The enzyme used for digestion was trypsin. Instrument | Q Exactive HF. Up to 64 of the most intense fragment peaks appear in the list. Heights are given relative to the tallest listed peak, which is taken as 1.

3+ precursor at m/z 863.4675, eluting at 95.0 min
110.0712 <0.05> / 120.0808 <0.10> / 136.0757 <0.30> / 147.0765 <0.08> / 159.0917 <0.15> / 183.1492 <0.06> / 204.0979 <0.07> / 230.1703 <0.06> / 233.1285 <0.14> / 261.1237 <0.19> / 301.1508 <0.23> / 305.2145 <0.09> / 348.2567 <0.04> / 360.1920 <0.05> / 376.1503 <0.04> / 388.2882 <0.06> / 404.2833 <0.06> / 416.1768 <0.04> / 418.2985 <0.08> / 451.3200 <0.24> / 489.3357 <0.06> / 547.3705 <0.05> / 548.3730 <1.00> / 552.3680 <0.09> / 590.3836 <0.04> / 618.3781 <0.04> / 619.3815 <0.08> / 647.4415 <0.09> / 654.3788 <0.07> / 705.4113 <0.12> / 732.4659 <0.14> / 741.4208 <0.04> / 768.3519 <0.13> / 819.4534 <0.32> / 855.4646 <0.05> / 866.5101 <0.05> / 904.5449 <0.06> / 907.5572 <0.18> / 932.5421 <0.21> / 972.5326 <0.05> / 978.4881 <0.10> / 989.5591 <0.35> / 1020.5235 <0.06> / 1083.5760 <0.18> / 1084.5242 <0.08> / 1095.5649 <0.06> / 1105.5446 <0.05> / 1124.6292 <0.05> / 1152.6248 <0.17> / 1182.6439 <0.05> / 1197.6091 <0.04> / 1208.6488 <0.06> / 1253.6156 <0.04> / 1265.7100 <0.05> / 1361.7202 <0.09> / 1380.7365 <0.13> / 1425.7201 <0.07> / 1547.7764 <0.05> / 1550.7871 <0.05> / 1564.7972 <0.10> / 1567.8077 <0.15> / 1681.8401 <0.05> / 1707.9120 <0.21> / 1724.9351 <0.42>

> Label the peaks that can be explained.
y2 548.3730; b7 989.5591; b5 819.4534; imm Y 136.0757; y1 451.3200; b6 932.5421; int. PY 261.1237; y5 907.5572; b8 1152.6248; imm W 159.0917; int. PY-CO 233.1285; b10 1380.7365; b4 705.4113; whole tag 305.2145; y3 647.4415; b1 418.2985; b2 489.3357; a6 904.5449; a8 1124.6292; b12 1681.8401; b7-NH3 972.5326; int. PYV 360.1920; b9 1265.7100; int. DPY 376.1503; b3 590.3836

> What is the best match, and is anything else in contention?
(tmtpro)-LATDNIGYIDWDPYVPK(tmtpro)
Confidence: near certain
Could also be: none

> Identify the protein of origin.
Proteasome activator complex subunit 4 (Psme4, A0A0G2KAX0), residues 284 to 300.

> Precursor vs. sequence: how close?
The expected m/z is 863.4679, making the error -0.5 ppm.